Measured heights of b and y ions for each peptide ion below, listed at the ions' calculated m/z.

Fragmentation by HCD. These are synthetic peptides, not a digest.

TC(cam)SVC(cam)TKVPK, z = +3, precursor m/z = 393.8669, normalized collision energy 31
147.113(25) "y1"
244.166(100) "y2"
262.086(25) "b2"
343.234(15) "y3"
349.118(2) "b3"
366.707(24) "y6^2"
416.241(14) "y7^2"
448.186(5) "b4"
459.758(12) "y8^2"
471.329(5) "y4"
539.773(6) "y9^2"
572.377(15) "y5"
732.407(40) "y6"
831.476(7) "y7"
918.508(2) "y8"

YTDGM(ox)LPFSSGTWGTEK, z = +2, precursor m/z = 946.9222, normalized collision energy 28
147.113(2) "y1"
265.118(3) "b2"
276.155(2) "y2"
377.203(2) "y3"
380.145(1) "b3"
434.225(8) "y4"
437.167(3) "b4"
584.202(12) "b5"
598.783(3) "y11^2"
620.304(6) "y5"
655.325(2) "y12^2"
697.286(16) "b6"
721.352(2) "y6"
757.353(1) "y14^2"
778.373(7) "y7"
794.339(1) "b7"
814.867(1) "y15^2"
865.391(11) "y16^2"
865.405(11) "y8"
941.407(2) "b8"
952.437(14) "y9"
1028.439(1) "b9"
1099.505(6) "y10"
1115.471(1) "b10"
1196.558(100) "y11"
1309.642(14) "y12"
1456.678(1) "y13"
1513.699(2) "y14"
1628.726(1) "y15"

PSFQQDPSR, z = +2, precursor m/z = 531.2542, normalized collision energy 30
175.119(7) "y1"
185.092(29) "b2"
262.151(2) "y2"
332.160(7) "b3"
359.204(100) "y3"
365.678(3) "y6^2"
439.212(7) "y7^2"
460.219(11) "b4"
474.231(18) "y4"
482.728(2) "y8^2"
588.278(3) "b5"
602.289(35) "y5"
703.305(29) "b6"
730.348(34) "y6"
877.416(55) "y7"
887.389(2) "b8"
964.448(71) "y8"

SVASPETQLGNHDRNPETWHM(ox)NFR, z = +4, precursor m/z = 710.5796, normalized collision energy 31
175.119(5) "y1"
187.108(97) "b2"
258.145(41) "b3"
322.187(2) "y2"
345.177(16) "b4"
360.666(4) "y5^2"
436.230(2) "y3"
453.706(2) "y6^2"
504.229(3) "y7^2"
583.266(6) "y4"
617.277(4) "y9^2"
642.952(4) "y15^3"
680.647(5) "y16^3"
720.325(10) "y5"
723.333(5) "y17^3"
752.349(9) "y11^2"
757.015(18) "y18^3"
800.030(11) "y19^3"
800.378(14) "b8"
809.863(4) "y12^2"
832.380(100) "y20^3"
840.044(10) "b22^3"
852.408(2) "b16^2"
861.391(28) "y21^3"
878.392(5) "y13^2"
885.070(28) "y22^3"
906.404(4) "y6"
935.414(4) "y14^2"
963.924(20) "y15^2"
1007.452(4) "y7"
1020.466(11) "y16^2"
1084.496(6) "y17^2"
1135.019(12) "y18^2"
1136.494(6) "y8"
1199.541(4) "y19^2"
1233.547(4) "y9"
1248.067(3) "y20^2"

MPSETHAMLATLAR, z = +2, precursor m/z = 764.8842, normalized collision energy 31
175.119(15) "y1"
229.101(9) "b2"
246.156(4) "y2"
316.133(7) "b3"
359.240(3) "y3"
445.175(9) "b4"
460.288(9) "y4"
492.276(24) "y9^2"
531.325(21) "y5"
535.244(1) "b10^2"
542.800(14) "y10^2"
546.223(7) "b5"
585.768(2) "b11^2"
607.322(8) "y11^2"
644.409(23) "y6"
650.838(25) "y12^2"
683.282(9) "b6"
699.364(100) "y13^2"
754.319(15) "b7"
775.449(49) "y7"
846.487(82) "y8"
885.359(5) "b8"
983.545(57) "y9"
998.443(5) "b9"
1069.480(3) "b10"
1084.593(38) "y10"
1170.528(1) "b11"
1213.636(13) "y11"
1283.612(3) "b12"
1300.668(35) "y12"
1354.649(2) "b13"
1397.721(12) "y13"

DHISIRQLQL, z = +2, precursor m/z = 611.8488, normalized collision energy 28
132.102(6) "y1"
253.093(100) "b2"
260.160(6) "y2"
366.177(33) "b3"
425.730(6) "b7^2"
482.272(13) "b8^2"
546.301(45) "b9^2"
554.335(18) "y9^2"
657.404(11) "y5"
722.394(4) "b6"
770.488(9) "y6"
850.453(6) "b7"
857.520(84) "y7"
963.537(18) "b8"
970.604(71) "y8"

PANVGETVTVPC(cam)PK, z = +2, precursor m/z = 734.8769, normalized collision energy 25
147.113(1) "y1"
169.097(12) "b2"
244.166(17) "y2"
283.140(41) "b3"
382.208(47) "b4"
404.196(3) "y3"
439.230(6) "b5"
501.249(78) "y4"
568.273(17) "b6"
600.317(13) "y5"
650.832(7) "y12^2"
669.320(8) "b7"
686.350(1) "y13^2"
701.365(42) "y6"
768.389(11) "b8"
800.433(19) "y7"
869.436(9) "b9"
901.481(35) "y8"
968.505(12) "b10"
1030.524(18) "y9"
1087.545(100) "y10"
1186.614(15) "y11"
1225.588(5) "b12"
1300.657(14) "y12"
1371.694(3) "y13"

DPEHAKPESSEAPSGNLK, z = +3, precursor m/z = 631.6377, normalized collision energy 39
147.113(30) "y1"
213.087(17) "b2"
260.197(9) "y2"
308.177(26) "y6^2"
374.240(9) "y3"
431.261(16) "y4"
479.188(11) "b4"
518.293(27) "y5"
550.226(21) "b5"
615.346(100) "y6"
639.784(7) "b12^2"
678.321(10) "b6"
686.383(33) "y7"
815.426(7) "y8"
902.458(7) "y9"
989.490(9) "y10"
1215.585(10) "y12"
1278.560(5) "b12"

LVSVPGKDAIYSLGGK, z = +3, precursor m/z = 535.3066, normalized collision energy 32
147.113(3) "y1"
204.134(2) "y2"
213.160(14) "b2"
261.156(6) "y3"
300.192(4) "b3"
312.671(1) "y6^2"
374.240(3) "y4"
461.272(6) "y5"
526.293(5) "y10^2"
554.803(4) "y11^2"
603.330(100) "y12^2"
624.335(11) "y6"
652.864(4) "y13^2"
696.380(9) "y14^2"
737.419(4) "y7"
745.914(3) "y15^2"
808.456(5) "y8"
867.493(2) "b9"
923.483(7) "y9"
1051.578(1) "y10"
1108.600(4) "y11"
1205.652(7) "y12"

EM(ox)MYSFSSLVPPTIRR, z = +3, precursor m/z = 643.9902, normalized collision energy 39
175.119(73) "y1"
277.085(27) "b2"
321.706(23) "y5^2"
370.232(98) "y6^2"
408.126(9) "b3"
419.767(7) "y7^2"
519.825(10) "y9^2"
545.352(6) "y4"
563.341(16) "y10^2"
636.875(21) "y11^2"
642.405(30) "y5"
680.391(63) "y12^2"
739.457(100) "y6"
761.922(36) "y13^2"
827.443(23) "y14^2"
838.526(9) "y7"
951.610(5) "y8"
1038.642(6) "y9"

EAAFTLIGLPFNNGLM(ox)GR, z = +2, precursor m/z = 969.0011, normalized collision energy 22
175.119(1) "y1"
232.140(3) "y2"
272.124(3) "b3"
379.176(3) "y3"
419.193(3) "b4"
520.240(5) "b5"
549.281(3) "y5"
633.324(22) "b6"
652.843(1) "y12^2"
663.324(3) "y6"
709.385(1) "y13^2"
746.408(22) "b7"
759.909(2) "y14^2"
777.367(3) "y7"
803.430(18) "b8"
833.443(1) "y15^2"
868.961(1) "y16^2"
916.514(28) "b9"
924.436(1) "y8"
1021.488(100) "y9"
1134.572(11) "y10"
1191.594(52) "y11"
1304.678(17) "y12"
1417.762(5) "y13"
1518.810(4) "y14"

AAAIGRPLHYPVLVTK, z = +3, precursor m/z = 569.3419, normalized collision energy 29
143.081(40) "b2"
147.113(12) "y1"
214.119(27) "b3"
248.160(16) "y2"
319.193(1) "b7^2"
327.203(3) "b4"
328.721(11) "y6^2"
347.229(9) "y3"
384.224(1) "b5"
410.252(4) "y7^2"
444.264(57) "b9^2"
460.313(9) "y4"
478.782(4) "y8^2"
525.796(26) "b10^2"
540.325(3) "b6"
559.381(3) "y5"
574.322(4) "b11^2"
583.850(2) "y10^2"
623.856(12) "b12^2"
656.434(75) "y6"
661.901(2) "y11^2"
680.398(14) "b13^2"
690.411(68) "y12^2"
729.933(5) "b14^2"
746.954(49) "y13^2"
750.462(18) "b8"
780.456(1) "b15^2"
782.472(100) "y14^2"
817.991(18) "y15^2"
819.497(18) "y7"
887.521(14) "b9"
956.556(2) "y8"
1050.584(6) "b10"
1166.693(2) "y10"

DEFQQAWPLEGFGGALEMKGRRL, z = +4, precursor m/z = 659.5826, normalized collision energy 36
132.102(34) "y1"
245.077(48) "b2"
288.203(3) "y2"
380.734(4) "y6^2"
392.145(7) "b3"
501.797(3) "y8^2"
520.204(5) "b4"
565.827(6) "y10^2"
577.651(24) "y16^3"
594.338(38) "y11^2"
648.262(8) "b5"
667.872(16) "y12^2"
696.382(81) "y13^2"
719.299(19) "b6"
760.461(6) "y6"
760.904(99) "y14^2"
817.446(48) "y15^2"
865.972(100) "y16^2"
905.379(8) "b7"
959.012(8) "y17^2"
1058.560(5) "y19^2"

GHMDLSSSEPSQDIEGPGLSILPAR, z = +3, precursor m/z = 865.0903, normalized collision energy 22
175.119(9) "y1"
343.209(100) "y3"
456.293(34) "y4"
462.287(56) "y9^2"
490.798(63) "y10^2"
656.409(80) "y6"
686.278(57) "b13^2"
728.303(11) "b7"
742.820(42) "b14^2"
807.341(58) "b15^2"
825.446(74) "y16^2"
835.852(52) "b16^2"
923.567(61) "y9"
944.378(68) "b9"
969.431(48) "b19^2"
980.589(82) "y10"
1109.631(82) "y11"
1126.031(52) "b22^2"
1337.742(13) "y13"
1613.675(34) "b15"
1670.696(14) "b16"